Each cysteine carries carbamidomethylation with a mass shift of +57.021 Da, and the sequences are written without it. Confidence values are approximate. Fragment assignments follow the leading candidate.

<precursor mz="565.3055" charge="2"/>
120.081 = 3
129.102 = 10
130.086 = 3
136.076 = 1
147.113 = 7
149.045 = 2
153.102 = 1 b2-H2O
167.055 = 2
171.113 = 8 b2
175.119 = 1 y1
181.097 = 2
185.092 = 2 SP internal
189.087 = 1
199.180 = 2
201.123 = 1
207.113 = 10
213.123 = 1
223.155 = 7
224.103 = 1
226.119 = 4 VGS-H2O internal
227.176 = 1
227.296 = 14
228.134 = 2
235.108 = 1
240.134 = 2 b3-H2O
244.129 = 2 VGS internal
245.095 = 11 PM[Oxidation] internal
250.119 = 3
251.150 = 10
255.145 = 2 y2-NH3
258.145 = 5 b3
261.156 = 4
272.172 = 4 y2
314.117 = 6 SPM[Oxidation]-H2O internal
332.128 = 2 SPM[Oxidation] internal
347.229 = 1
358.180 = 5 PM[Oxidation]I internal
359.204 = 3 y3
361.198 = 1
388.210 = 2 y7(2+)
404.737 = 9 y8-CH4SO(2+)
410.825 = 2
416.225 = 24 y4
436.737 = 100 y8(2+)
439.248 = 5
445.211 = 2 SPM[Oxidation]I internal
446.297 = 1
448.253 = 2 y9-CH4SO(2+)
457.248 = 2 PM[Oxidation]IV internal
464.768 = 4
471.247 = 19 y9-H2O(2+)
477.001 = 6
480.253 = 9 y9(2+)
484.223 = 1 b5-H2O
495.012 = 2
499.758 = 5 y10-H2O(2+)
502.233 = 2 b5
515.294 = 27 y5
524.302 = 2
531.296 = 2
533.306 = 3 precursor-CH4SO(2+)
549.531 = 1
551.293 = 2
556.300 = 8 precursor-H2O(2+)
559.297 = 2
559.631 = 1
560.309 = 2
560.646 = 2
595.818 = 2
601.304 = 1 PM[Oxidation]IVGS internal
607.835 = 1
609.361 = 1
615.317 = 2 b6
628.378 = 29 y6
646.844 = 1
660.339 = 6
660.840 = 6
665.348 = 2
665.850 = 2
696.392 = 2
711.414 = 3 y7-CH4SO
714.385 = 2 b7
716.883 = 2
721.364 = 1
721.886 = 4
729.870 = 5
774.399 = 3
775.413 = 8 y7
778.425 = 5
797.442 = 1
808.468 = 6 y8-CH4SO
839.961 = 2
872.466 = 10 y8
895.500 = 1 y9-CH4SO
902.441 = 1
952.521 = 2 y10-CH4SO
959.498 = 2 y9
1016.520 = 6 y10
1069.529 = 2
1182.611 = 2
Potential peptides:
  LGSPM[Oxidation]IVGSPR, probability 99%
Calculated monoisotopic mass: 1128.5961 Da
Precursor mass error: +0.3 ppm
Matched intensity: 66%
From protein: Myeloid-associated differentiation marker (MYADM, Q96S97)
Measured neutral mass: 1128.596 Da
Residues whose order the peaks leave open: none

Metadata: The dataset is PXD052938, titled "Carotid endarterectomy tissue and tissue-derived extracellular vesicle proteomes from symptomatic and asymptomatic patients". The specimen is from Homo sapiens. Protease for the digest: trypsin. Instrument: Orbitrap Exploris 480 (fragmentation by HCD).